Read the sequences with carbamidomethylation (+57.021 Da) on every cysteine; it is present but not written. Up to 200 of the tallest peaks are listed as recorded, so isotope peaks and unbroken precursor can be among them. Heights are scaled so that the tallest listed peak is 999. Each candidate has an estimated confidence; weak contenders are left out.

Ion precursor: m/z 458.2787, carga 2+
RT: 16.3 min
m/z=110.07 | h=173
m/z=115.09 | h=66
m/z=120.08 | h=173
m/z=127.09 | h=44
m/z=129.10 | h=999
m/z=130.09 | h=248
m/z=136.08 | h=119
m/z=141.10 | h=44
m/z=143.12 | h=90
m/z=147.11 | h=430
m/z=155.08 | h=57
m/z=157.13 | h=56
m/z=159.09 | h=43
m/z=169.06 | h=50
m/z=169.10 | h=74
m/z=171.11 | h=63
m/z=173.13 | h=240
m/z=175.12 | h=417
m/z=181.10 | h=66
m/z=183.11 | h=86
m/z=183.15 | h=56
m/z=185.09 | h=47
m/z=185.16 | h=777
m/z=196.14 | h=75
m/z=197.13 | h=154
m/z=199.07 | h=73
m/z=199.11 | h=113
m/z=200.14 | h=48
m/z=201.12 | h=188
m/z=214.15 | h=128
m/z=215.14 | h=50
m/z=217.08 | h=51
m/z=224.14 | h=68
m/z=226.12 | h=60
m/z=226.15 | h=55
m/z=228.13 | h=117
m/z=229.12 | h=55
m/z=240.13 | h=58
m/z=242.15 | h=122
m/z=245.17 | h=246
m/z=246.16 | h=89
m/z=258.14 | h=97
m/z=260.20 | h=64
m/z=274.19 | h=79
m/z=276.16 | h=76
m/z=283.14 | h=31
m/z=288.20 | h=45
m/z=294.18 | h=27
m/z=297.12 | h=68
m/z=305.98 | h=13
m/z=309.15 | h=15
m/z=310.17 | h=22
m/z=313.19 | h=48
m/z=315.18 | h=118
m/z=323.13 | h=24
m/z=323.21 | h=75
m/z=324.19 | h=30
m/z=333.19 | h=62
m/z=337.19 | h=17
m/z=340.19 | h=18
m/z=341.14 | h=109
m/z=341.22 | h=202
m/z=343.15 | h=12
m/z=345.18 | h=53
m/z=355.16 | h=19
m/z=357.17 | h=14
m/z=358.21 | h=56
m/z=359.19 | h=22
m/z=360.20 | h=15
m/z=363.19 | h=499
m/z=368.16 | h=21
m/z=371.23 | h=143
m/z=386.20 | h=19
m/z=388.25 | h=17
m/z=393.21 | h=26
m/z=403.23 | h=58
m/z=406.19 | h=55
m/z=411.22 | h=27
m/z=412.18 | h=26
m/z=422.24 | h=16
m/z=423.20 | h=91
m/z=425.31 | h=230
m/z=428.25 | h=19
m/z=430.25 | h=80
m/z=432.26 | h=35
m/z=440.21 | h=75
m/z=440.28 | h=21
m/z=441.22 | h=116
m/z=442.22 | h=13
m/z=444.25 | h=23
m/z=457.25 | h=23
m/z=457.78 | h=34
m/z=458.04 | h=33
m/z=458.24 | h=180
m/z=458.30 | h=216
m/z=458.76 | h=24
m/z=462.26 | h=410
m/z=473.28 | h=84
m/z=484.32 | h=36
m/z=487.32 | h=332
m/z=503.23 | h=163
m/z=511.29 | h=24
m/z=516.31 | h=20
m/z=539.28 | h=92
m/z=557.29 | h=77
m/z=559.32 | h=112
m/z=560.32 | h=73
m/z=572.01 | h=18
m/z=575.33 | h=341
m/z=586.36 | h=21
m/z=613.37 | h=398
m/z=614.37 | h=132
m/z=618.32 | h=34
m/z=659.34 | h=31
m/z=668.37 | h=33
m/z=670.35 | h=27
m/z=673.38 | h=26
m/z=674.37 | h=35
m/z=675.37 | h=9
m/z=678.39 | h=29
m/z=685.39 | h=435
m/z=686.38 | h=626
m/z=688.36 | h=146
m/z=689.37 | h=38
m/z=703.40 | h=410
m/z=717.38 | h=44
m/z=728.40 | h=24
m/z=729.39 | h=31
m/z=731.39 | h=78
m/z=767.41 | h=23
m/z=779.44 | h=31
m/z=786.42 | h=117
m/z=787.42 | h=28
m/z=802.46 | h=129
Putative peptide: LVQIVSEK, 0.99
PTMs: none | Elemental formula: C41H74N10O13 | Precursor error: -0.9 ppm | Residues whose order the peaks leave open: none
What each peak is: 129.10 = y1-H2O, 130.09 = y1-NH3, 147.11 = y1, 185.16 = a2, 258.14 = y2-H2O, 276.16 = y2, 323.21 = b3-H2O, 324.19 = b3-NH3, 341.22 = b3, 345.18 = y3-H2O, 363.19 = y3, 428.25 = QIVS internal, 444.25 = y4-H2O, 462.26 = y4, 685.39 = y6-H2O, 686.38 = y6-NH3, 703.40 = y6, 802.46 = y7

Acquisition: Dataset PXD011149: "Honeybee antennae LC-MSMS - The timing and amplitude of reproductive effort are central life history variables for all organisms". The specimen is from Apis mellifera. The protein sample was treated with trypsin for digestion. Acquisition instrument: Q Exactive.